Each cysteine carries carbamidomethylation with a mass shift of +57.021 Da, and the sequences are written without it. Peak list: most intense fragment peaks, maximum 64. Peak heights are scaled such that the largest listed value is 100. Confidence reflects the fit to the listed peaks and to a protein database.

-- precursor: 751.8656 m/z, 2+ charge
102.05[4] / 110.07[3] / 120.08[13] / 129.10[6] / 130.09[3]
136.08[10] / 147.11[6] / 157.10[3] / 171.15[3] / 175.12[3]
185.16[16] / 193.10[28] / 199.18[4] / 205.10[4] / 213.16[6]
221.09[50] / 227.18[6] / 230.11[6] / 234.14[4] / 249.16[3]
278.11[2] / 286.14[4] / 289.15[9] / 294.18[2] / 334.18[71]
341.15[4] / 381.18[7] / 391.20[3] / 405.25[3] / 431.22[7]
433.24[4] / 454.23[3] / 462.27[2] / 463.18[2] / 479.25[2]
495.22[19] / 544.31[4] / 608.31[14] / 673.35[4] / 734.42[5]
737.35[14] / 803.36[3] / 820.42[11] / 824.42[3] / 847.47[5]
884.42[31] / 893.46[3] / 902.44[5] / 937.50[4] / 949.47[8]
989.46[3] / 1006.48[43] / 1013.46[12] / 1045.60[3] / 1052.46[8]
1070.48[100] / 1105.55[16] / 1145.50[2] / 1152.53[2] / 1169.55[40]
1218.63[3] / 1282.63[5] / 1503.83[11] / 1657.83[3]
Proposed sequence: GYLVGEFEINM[+15.9949]SK
ID confidence: firm, 99%
Competing matches: none
PTMs: oxidation on M11
Share of listed intensity explained: 84%
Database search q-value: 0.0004
Order not shown by the fragments: G1-Y2
Interpreted peaks:
102.05[4] "immonium E" / 110.07[3] "n/a" / 120.08[13] "immonium F" / 129.10[6] "y1-H2O" / 130.09[3] "y1-NH3"
136.08[10] "immonium Y" / 147.11[6] "y1" / 157.10[3] "VG internal" / 171.15[3] "n/a" / 175.12[3] "n/a"
185.16[16] "LV-CO internal" / 193.10[28] "a2" / 199.18[4] "n/a" / 205.10[4] "n/a" / 213.16[6] "LV internal"
221.09[50] "b2" / 227.18[6] "n/a" / 230.11[6] "n/a" / 234.14[4] "y2" / 249.16[3] "n/a"
278.11[2] "n/a" / 286.14[4] "VGE internal" / 289.15[9] "n/a" / 294.18[2] "n/a" / 334.18[71] "b3"
341.15[4] "n/a" / 381.18[7] "y3" / 391.20[3] "n/a" / 405.25[3] "a4" / 431.22[7] "y4-CH4SO"
433.24[4] "b4" / 454.23[3] "n/a" / 462.27[2] "n/a" / 463.18[2] "GEFE internal" / 479.25[2] "n/a"
495.22[19] "y4" / 544.31[4] "y5-CH4SO" / 608.31[14] "y5" / 673.35[4] "y6-CH4SO" / 734.42[5] "n/a"
737.35[14] "y6" / 803.36[3] "n/a" / 820.42[11] "y7-CH4SO" / 824.42[3] "n/a" / 847.47[5] "n/a"
884.42[31] "y7" / 893.46[3] "n/a" / 902.44[5] "n/a" / 937.50[4] "n/a" / 949.47[8] "y8-CH4SO"
989.46[3] "n/a" / 1006.48[43] "y9-CH4SO" / 1013.46[12] "y8" / 1045.60[3] "n/a" / 1052.46[8] "y9-H2O"
1070.48[100] "y9" / 1105.55[16] "y10-CH4SO" / 1145.50[2] "n/a" / 1152.53[2] "y10-NH3" / 1169.55[40] "y10"
1218.63[3] "y11-CH4SO" / 1282.63[5] "y11" / 1503.83[11] "n/a" / 1657.83[3] "n/a"

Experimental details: Species sampled: Nicotiana benthamiana. Sample details: material: leaf nuclear fractions and isolated Cajal bodies; extract: fluorescence-activated sorted nuclei and particles, crosslink reversed; method: label-free, Orbitrap Exploris 480, top20 HCD; pooled peak list. The sample was digested using trypsin. Fragments with a clear isotope pattern were recalculated as singly charged ions.